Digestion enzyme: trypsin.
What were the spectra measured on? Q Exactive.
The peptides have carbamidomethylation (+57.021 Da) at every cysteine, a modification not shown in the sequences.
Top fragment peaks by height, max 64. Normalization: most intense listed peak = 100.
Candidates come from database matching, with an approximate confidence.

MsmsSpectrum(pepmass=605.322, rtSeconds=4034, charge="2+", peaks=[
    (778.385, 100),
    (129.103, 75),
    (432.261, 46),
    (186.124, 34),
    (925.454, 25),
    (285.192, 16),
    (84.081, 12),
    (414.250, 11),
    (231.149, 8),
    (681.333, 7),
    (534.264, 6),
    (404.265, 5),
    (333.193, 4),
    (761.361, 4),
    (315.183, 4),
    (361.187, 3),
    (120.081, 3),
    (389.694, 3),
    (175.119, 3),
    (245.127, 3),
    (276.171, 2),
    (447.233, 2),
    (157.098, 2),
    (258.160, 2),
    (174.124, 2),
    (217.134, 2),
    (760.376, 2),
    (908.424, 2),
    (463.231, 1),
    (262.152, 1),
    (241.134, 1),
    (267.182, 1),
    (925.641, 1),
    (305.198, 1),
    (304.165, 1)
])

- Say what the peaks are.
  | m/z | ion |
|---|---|
| 175.119 | y1 +R |
| 262.152 | y2 +S |
| 447.233 | y4 +AN |
| 534.264 | y5 +S |
| 681.333 | y6 +F |
| 778.385 | y7 +P |
| 389.694 | y7^2+ |
| 925.454 | y8 +F |
| 463.231 | y8^2+ |
| 157.098 | b2 +VG |
| 285.192 | b3 +K |
| 432.261 | b4 +F |
| 245.127 | y2-NH3 |
| 760.376 | y7-H2O |
| 761.361 | y7-NH3 |
| 908.424 | y8-NH3 |
| 267.182 | b3-H2O |
| 414.250 | b4-H2O |
| 129.103 | a2 |
| 404.265 | a4 |
| 186.124 | int(GK) |
| 276.171 | int(KF) |
| 333.193 | int(GKF) |
| 84.081 | imm K-NH3 |
| 120.081 | imm F |

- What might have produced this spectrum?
  VGKFPFSANSR
P(correct): 0.99
Not ruled out: none in contention

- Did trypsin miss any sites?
  It contains 1, located after K3.

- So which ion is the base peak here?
  m/z 778.385 is assigned as y7, that is, the last 7 residues (PFSANSR), charge 1+.

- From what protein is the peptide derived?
  Dihydrolipoyl dehydrogenase (LtaPh_3235200, A0A640KRD1, Leishmania tarentolae), residues 386 to 396.

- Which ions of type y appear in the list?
  y1, y2, y4, y5, y6, y7 and y8.